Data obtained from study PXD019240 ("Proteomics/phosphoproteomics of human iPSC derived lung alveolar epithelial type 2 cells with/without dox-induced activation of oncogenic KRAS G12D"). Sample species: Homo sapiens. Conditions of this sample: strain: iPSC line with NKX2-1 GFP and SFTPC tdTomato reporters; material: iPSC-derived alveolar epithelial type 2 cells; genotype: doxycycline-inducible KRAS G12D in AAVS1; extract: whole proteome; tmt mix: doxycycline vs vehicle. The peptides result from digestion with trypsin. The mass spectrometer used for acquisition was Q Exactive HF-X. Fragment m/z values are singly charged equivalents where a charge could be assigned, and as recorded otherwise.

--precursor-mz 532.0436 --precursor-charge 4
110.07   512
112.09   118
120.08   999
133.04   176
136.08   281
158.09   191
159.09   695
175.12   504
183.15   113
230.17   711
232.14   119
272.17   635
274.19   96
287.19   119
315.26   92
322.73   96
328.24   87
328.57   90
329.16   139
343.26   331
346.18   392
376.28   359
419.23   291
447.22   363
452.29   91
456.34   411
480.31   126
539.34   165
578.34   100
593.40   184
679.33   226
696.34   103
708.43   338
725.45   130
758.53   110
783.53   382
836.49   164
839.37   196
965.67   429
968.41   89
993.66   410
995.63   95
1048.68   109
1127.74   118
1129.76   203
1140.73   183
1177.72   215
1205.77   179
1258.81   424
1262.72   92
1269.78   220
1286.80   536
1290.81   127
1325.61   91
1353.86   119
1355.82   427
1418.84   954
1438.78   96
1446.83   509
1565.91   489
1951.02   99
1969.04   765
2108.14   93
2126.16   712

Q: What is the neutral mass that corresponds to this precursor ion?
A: That works out to 2124.145 Da: (m/z − 1.00728) × 4.

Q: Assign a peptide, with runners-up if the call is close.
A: [TMT6plex]-GK[TMT6plex]RPIFEC[Carbamidomethyl]FWNGR [99%]

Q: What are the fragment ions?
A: {"R-NH3 immonium": 112.09, "F immonium": 120.08, "C(cam) immonium": 133.04, "y1-NH3": 158.09, "W immonium": 159.09, "y1": 175.12, "tag ion": 230.17, "y2": 232.14, "b1": 287.19, "y3-NH3": 329.16, "y3": 346.18, "y5": 679.33, "b3-NH3": 783.53, "y6": 839.37, "y7": 968.41, "b5-NH3": 993.66, "b6-NH3": 1140.73, "a7": 1258.81, "b7-NH3": 1269.78, "b7": 1286.80, "y10": 1325.61, "a8": 1418.84, "b8": 1446.83}

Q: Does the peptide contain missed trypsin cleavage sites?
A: 1, on the C-terminal side of K2.

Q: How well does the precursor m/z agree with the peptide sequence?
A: The expected m/z is 532.0437, making the error -0.2 ppm.

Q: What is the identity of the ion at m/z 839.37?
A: You are looking at y6 at m/z 839.37, which corresponds to the last 6 residues (CFWNGR), charge 1+.